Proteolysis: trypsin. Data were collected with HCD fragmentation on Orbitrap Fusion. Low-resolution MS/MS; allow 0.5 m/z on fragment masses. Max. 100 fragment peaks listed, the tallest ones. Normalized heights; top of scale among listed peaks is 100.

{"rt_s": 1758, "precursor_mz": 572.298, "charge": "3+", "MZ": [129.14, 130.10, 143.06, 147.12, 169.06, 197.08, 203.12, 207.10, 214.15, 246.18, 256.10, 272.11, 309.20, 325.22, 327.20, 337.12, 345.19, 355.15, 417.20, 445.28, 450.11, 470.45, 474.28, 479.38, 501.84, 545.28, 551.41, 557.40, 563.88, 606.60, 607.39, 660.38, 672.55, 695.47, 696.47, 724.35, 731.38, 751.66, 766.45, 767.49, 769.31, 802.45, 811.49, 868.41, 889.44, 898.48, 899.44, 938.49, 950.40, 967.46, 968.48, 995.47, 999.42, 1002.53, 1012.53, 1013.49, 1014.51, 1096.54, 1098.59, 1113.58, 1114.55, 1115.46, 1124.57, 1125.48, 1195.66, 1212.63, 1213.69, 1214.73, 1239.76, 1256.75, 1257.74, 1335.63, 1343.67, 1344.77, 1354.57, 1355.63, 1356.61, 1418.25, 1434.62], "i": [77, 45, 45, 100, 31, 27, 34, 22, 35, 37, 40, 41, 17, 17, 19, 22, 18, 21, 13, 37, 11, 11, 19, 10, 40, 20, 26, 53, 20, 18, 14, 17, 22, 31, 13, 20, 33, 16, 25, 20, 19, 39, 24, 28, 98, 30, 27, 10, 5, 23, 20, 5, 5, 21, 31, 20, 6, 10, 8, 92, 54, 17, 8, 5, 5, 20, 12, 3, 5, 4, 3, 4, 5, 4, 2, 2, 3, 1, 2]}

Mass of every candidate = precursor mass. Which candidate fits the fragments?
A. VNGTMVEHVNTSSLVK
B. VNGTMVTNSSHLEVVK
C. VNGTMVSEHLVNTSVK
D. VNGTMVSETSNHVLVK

Answer: B, VNGTMVTNSSHLEVVK. Series b and y, matched ions: 14 for A, 17 for B, 10 for C and 13 for D.

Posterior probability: 99%
Fragment ions: 147.12 -> y_1, 246.18 -> y_2, 345.19 -> y_3, 474.28 -> y_4, 724.35 -> y_6, 811.49 -> y_7, 898.48 -> y_8, 450.11 -> y_8(2+), 1012.53 -> y_9, 1113.58 -> y_10, 557.40 -> y_10(2+), 1212.63 -> y_11, 1343.67 -> y_12, 672.55 -> y_12(2+), 751.66 -> y_14(2+), 214.15 -> b_2, 129.14 -> y_1-H2O, 327.20 -> y_3-H2O, 995.47 -> y_9-NH3, 1096.54 -> y_10-NH3, 1195.66 -> y_11-NH3, 197.08 -> b_2-NH3, 355.15 -> b_4-NH3, 1013.49 -> y_9 iso1, 1114.55 -> y_10 iso1, 1213.69 -> y_11 iso1, 1344.77 -> y_12 iso1